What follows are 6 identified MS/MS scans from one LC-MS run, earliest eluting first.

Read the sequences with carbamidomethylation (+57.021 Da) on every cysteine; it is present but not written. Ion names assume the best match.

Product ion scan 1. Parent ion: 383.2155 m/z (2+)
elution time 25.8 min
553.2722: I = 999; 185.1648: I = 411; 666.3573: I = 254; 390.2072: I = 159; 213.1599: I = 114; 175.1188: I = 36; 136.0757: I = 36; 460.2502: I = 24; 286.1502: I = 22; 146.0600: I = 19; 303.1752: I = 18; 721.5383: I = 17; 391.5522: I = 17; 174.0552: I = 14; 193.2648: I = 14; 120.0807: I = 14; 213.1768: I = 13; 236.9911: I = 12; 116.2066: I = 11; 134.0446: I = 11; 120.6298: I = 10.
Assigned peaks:
y1: 175.1188
y2: 303.1752
y3: 390.2072
y4: 553.2722
y5: 666.3573
b2: 213.1599
y2-NH3: 286.1502
a2: 185.1648
imm(Y): 136.0757
First choice: VLYSQR (99%)

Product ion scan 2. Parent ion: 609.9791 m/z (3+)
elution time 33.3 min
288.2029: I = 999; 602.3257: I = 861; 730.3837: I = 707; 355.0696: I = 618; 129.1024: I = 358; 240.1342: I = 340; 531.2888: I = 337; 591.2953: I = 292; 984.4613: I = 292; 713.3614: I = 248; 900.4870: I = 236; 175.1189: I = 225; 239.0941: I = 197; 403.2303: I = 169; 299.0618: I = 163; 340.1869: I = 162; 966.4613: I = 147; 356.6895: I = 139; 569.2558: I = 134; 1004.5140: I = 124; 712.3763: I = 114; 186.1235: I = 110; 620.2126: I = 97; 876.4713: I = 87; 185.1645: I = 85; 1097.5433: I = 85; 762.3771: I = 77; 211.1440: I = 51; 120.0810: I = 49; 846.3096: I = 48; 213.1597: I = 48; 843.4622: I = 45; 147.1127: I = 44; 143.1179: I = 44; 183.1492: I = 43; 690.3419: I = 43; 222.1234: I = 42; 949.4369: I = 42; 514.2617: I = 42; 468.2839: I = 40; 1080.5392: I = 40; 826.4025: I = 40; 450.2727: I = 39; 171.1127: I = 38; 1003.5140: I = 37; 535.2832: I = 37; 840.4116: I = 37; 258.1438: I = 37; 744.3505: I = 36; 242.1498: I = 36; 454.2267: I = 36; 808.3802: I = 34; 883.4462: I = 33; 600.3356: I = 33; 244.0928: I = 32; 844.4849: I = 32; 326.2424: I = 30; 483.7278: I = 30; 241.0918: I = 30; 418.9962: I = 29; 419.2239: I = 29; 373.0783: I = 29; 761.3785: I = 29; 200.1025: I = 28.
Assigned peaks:
y1: 175.1189
y2: 288.2029
y3: 403.2303
y4: 531.2888
y5: 602.3257
y6: 730.3837
y7: 843.4622
y8: 900.4870
b2: 258.1438
b4: 468.2839
b9: 984.4613
b10: 1097.5433
y4-NH3: 514.2617
y6-H2O: 712.3763
y6-NH3: 713.3614
y6-H2O 2+: 356.6895
b2-H2O: 240.1342
b4-H2O: 450.2727
b7-H2O: 808.3802
b9-H2O: 966.4613
b9-H2O 2+: 483.7278
internal GL-CO: 143.1179
internal GL: 171.1127
internal PL-CO: 183.1492
internal QA: 200.1025
internal PL: 211.1440
internal LQ: 242.1498
internal EN: 244.0928
internal PLE: 340.1869
internal PLEN: 454.2267
internal PLEND: 569.2558
First choice: EKPLENDTGLQAQDIR selected as M+1 (90%)

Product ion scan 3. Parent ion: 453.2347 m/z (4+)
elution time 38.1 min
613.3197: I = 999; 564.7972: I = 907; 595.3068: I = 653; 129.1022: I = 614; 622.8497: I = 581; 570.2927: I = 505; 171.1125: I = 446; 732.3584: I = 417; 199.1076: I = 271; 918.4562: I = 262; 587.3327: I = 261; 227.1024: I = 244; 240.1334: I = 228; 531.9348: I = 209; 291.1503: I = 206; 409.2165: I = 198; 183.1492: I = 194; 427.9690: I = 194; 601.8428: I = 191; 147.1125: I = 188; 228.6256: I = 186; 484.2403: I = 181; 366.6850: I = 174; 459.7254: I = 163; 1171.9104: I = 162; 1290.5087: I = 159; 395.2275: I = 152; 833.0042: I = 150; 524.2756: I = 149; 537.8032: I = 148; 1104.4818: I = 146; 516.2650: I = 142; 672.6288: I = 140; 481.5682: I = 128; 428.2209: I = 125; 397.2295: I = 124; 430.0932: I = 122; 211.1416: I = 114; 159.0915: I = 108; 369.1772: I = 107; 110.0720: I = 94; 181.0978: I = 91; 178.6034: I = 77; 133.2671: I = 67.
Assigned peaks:
y1: 147.1125
y3: 395.2275
y4: 524.2756
y5: 595.3068
y6: 732.3584
y6 2+: 366.6850
y7 2+: 459.7254
y8 2+: 516.2650
y9 2+: 564.7972
y10 2+: 613.3197
y10 3+: 409.2165
y14 3+: 570.2927
y14 4+: 427.9690
b2: 199.1076
b4 2+: 228.6256
y1-H2O: 129.1022
b2-H2O: 181.0978
a2: 171.1125
internal PL-CO: 183.1492
internal PL: 211.1416
internal PE: 227.1024
internal PEKE: 484.2403
imm(H): 110.0720
imm(W): 159.0915
y14 4+ 13C: 428.2209
First choice: TPEKEPPLWHAEFTK (99%)

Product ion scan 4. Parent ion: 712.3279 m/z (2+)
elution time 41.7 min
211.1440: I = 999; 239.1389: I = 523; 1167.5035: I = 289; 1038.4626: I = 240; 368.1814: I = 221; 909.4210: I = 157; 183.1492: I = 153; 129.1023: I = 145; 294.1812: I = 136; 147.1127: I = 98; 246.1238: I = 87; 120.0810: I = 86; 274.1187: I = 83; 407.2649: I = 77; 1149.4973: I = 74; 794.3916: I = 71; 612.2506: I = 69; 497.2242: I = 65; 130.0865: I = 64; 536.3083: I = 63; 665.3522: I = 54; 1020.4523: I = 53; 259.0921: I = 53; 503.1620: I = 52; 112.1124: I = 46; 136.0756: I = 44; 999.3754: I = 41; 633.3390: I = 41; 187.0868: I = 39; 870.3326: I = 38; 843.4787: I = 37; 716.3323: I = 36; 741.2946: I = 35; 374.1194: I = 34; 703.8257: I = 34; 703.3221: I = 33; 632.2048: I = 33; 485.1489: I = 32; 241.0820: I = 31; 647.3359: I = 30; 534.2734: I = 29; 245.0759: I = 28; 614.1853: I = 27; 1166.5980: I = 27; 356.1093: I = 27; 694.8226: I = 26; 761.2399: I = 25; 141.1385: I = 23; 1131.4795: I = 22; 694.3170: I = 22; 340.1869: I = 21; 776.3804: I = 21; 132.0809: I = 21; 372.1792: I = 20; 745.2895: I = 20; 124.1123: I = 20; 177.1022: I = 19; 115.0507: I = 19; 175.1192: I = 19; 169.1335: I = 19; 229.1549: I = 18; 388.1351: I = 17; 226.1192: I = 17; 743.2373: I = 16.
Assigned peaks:
y1: 147.1127
y2: 294.1812
y3: 407.2649
y4: 536.3083
y5: 665.3522
y6: 794.3916
y7: 909.4210
y8: 1038.4626
y9: 1167.5035
y1-H2O: 129.1023
y1-NH3: 130.0865
y5-H2O: 647.3359
y6-H2O: 776.3804
y8-H2O: 1020.4523
y9-H2O: 1149.4973
b2-H2O: 239.1389
b3-H2O: 368.1814
b4-H2O: 497.2242
b5-H2O: 612.2506
b6-H2O: 741.2946
b7-H2O: 870.3326
b8-H2O: 999.3754
a2: 229.1549
p-H2O 2+: 703.3221
internal EE-H2O: 241.0820
internal ED: 245.0759
internal EE: 259.0921
internal EED-H2O: 356.1093
internal LEE: 372.1792
internal EED: 374.1194
internal EEE: 388.1351
internal EEDE: 503.1620
imm(F): 120.0810
p-H2O 2+ 13C: 703.8257
First choice: (+42.01)-TLEEDEEELFK (99%)

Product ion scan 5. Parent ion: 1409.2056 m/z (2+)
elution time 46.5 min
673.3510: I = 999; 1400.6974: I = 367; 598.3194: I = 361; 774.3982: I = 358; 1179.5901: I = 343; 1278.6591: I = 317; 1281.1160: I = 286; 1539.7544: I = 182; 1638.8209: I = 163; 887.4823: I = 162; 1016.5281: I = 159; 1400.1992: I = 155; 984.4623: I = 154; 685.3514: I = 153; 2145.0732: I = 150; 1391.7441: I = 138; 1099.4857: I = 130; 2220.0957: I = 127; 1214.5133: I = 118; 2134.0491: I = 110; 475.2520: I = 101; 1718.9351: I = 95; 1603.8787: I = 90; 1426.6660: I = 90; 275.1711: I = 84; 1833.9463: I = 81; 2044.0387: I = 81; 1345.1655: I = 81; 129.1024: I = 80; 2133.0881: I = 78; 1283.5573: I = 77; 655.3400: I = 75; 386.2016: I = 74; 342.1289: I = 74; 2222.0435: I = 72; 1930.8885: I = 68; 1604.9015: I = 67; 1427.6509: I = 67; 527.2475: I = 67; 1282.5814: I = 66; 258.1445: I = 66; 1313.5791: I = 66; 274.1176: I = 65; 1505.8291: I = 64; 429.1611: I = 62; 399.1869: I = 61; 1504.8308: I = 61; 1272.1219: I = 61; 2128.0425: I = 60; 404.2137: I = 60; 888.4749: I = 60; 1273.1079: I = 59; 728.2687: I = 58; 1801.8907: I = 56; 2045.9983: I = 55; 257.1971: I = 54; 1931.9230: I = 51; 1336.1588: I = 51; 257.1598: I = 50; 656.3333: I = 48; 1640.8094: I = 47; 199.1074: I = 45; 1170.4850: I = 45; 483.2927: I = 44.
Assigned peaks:
y2: 275.1711
y3: 404.2137
y4: 475.2520
y6: 673.3510
y7: 774.3982
y8: 887.4823
y9: 1016.5281
y10: 1179.5901
y11: 1278.6591
y12: 1391.7441
y13: 1504.8308
y14: 1603.8787
y15: 1718.9351
y16: 1833.9463
y20: 2220.0957
y23 2+: 1281.1160
y24 2+: 1345.1655
b2: 257.1971
b4: 483.2927
b5: 598.3194
b6: 685.3514
b9: 984.4623
b10: 1099.4857
b11: 1214.5133
b12: 1313.5791
b13: 1426.6660
b14: 1539.7544
b15: 1638.8209
b16: 1801.8907
b19: 2145.0732
b23 2+: 1272.1219
b24 2+: 1336.1588
y1-H2O: 129.1024
y2-H2O: 257.1598
y2-NH3: 258.1445
y3-H2O: 386.2016
y6-H2O: 655.3400
y6-NH3: 656.3333
b19-NH3: 2128.0425
p-H2O 2+: 1400.1992
p-NH3 2+: 1400.6974
internal TP: 199.1074
internal PED: 342.1289
internal PTAE: 399.1869
internal PEDS: 429.1611
internal PTAEQ: 527.2475
y13 13C: 1505.8291
First choice: KKPEDSPSDDDVLIVYELTPTAEQK (99%)

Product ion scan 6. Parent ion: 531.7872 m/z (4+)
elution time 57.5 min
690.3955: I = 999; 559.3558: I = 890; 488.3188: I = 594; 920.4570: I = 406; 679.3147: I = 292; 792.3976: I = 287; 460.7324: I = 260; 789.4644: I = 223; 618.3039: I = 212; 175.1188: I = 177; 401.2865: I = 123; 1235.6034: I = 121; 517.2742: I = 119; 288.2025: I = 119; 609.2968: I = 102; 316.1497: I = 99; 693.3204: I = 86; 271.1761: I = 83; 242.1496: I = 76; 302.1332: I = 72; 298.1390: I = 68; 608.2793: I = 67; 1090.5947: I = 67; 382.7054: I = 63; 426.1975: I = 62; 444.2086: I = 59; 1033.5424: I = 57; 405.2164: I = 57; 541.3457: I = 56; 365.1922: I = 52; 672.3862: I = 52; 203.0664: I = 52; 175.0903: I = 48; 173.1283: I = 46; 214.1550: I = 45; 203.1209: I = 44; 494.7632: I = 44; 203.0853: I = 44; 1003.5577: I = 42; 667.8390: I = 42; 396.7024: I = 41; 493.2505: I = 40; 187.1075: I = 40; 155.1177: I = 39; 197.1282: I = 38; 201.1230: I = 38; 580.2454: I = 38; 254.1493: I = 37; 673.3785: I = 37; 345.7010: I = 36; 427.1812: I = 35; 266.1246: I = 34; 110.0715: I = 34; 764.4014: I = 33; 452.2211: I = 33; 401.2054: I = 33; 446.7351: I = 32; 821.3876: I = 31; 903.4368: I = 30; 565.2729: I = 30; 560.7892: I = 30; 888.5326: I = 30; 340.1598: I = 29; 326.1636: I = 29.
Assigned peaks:
y1: 175.1188
y2: 288.2025
y3: 401.2865
y4: 488.3188
y5: 559.3558
y6: 690.3955
y6 2+: 345.7010
y7: 789.4644
y8: 888.5326
y9: 1003.5577
y10: 1090.5947
b3: 365.1922
b4: 493.2505
b5: 608.2793
b6: 679.3147
b6 2+: 340.1598
b7: 792.3976
b7 2+: 396.7024
b8: 920.4570
b8 2+: 460.7324
b9: 1033.5424
b9 2+: 517.2742
b10 2+: 560.7892
b11: 1235.6034
b11 2+: 618.3039
b12 2+: 667.8390
y2-NH3: 271.1761
y5-H2O: 541.3457
y6-H2O: 672.3862
b8-NH3: 903.4368
b8-NH3 2+: 452.2211
b11-H2O 2+: 609.2968
a7: 764.4014
internal IS-CO: 173.1283
internal MA-CO: 175.0903
internal IS: 201.1230
internal SD: 203.0664
internal MA: 203.0853
internal LQ-CO: 214.1550
internal LQ: 242.1496
internal QH: 266.1246
internal ISD-H2O: 298.1390
internal SDV: 302.1332
internal ISD: 316.1497
internal SDVV: 401.2054
internal QISD: 444.2086
imm(H): 110.0715
First choice: VQHQDALQISDVVMASLLR selected as M+1 (90%)

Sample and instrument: Taxonomy: Homo sapiens. Digestion was done with trypsin. MS2 fragmentation method: HCD.